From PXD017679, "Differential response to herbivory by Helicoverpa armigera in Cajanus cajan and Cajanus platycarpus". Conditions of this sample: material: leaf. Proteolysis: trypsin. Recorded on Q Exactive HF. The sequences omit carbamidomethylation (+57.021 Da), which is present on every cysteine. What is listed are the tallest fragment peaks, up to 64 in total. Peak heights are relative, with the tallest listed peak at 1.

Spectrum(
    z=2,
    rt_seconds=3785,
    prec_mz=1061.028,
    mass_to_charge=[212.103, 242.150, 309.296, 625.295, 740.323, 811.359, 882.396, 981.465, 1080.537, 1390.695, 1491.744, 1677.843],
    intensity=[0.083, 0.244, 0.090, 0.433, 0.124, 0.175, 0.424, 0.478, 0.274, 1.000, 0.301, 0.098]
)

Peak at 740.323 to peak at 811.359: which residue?
With a residue mass of 71.037, alanine (A) matches the gap of 71.036.

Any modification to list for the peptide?
Nope.

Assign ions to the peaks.
625.295 y6, 740.323 y7 +D, 811.359 y8 +A, 882.396 y9 +A, 981.465 y10 +V, 1080.537 y11 +V, 1390.695 y14 +PNV, 1491.744 y15 +T, 1677.843 y17 +SV, 242.150 b2 +LQ, 212.103 int. PN

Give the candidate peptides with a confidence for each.
LQSDSVTPNVVVAADGSGNYK
Chance of being right: 99%

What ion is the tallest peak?
m/z 1390.695 is identified as y14, representing the last 14 residues (PNVVVAADGSGNYK), charge 1+.

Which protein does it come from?
Pectinesterase (KK1_011313, A0A151TYA9), residues 252 to 272.